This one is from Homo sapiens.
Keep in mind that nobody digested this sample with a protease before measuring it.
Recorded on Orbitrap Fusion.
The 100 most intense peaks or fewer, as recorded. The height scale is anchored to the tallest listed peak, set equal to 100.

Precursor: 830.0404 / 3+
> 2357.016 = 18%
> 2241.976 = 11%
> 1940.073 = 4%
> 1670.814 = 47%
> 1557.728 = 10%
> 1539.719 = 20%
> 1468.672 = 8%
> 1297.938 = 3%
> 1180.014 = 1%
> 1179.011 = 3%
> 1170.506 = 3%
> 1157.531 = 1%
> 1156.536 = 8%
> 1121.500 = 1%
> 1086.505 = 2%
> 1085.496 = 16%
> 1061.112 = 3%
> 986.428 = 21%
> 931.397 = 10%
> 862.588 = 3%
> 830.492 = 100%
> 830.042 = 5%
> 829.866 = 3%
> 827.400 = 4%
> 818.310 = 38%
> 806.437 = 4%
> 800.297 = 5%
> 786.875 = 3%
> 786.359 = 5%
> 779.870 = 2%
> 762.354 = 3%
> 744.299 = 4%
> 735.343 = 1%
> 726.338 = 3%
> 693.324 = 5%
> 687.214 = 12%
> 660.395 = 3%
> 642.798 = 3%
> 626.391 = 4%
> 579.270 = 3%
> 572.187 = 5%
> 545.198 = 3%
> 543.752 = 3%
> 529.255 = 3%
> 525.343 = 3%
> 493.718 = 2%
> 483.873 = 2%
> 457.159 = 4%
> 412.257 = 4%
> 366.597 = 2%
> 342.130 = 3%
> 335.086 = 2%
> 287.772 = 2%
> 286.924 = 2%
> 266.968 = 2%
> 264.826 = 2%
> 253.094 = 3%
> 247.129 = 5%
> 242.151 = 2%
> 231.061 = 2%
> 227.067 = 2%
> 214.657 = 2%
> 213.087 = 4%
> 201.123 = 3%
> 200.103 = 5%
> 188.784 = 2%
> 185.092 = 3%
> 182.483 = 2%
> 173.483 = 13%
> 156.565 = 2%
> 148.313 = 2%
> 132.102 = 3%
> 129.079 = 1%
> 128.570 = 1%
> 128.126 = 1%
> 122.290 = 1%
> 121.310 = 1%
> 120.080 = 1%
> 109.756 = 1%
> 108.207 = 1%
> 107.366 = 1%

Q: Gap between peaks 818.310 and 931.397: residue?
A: The peaks are 113.087 apart, matching leucine or isoleucine (L/I) with residue mass 113.084.

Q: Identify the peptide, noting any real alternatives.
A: AQYEHDLEVAQTTALPDEDDDL (99%)

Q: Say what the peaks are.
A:
y1: 132.10
y2: 247.13
y7: 818.31
y8: 931.40
b2: 200.10
b6: 744.30
b8: 986.43
b8^2: 493.72
b9: 1085.50
b10: 1156.54
b11^2: 642.80
b12^2: 693.32
b14: 1557.73
b15: 1670.81
b20: 2241.98
b20^2: 1121.50
b21: 2357.02
b21^2: 1179.01
y7-18: 800.30
b13-18: 1468.67
b13-17^2: 735.34
b14-18: 1539.72
b15-17^2: 827.40
b21-17^2: 1170.51
parent^3: 830.04
int PD-28: 185.09
int PD: 213.09
int DD: 231.06
int HD: 253.09
int PDE: 342.13
int PDED: 457.16
int PDEDD: 572.19
int PDEDDD: 687.21
b9 iso1: 1086.51
b10 iso1: 1157.53

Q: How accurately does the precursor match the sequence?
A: The m/z calculates to 830.0381, so the error is +2.8 ppm.

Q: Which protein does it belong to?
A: GTP-binding nuclear protein Ran (RAN, P62826), residues 195 to 216.